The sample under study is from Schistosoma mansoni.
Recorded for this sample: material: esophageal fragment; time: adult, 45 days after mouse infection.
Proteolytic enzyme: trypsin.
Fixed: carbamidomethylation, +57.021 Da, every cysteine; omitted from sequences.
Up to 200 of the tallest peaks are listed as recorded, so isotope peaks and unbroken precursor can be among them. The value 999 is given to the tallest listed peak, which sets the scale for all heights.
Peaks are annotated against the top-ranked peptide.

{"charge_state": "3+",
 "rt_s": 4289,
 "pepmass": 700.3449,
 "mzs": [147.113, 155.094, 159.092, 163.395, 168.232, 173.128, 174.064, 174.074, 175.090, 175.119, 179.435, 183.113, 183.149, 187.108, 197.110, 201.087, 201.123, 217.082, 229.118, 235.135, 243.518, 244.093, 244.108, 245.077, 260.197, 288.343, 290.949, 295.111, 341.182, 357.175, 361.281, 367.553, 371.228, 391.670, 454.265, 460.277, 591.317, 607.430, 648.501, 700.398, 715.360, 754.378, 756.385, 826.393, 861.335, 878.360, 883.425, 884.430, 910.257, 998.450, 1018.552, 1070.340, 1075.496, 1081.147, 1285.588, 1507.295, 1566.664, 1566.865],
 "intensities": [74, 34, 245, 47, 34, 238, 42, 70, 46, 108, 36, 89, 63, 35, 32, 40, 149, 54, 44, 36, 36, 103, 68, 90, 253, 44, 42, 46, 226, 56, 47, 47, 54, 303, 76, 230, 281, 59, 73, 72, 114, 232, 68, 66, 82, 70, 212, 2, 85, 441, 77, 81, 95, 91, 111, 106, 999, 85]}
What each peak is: 147.113 = y1 +K; 260.197 = y2 +L; 460.277 = y4 +AE; 591.317 = y5 +M; 754.378 = y6 +Y; 883.425 = y7 +E; 998.450 = y8 +D; 1285.588 = y11 +SSL; 201.123 = b2 +LS; 715.360 = b7; 371.228 = y3-18; 183.113 = b2-18; 341.182 = b4-18; 454.265 = b5-18; 173.128 = a2; 187.108 = int VS; 201.087 = int AE; 217.082 = int DE-28; 229.118 = int LD; 244.093 = int QD; 245.077 = int DE; 295.111 = int YM; 357.175 = int IQD; 884.430 = y7 13C
Top hit: LSASIQDVSSLDEYMAELK
Est. probability: 99%
Modifications: none
Monoisotopic mass: 2098.0140 Da
Matched intensity: 48%
Taxon: Schistosoma mansoni
Precursor neutral mass: 2098.013 Da
Order not fixed by the main ion series: L1-S2, A3-D7, S9-L11, A16-E17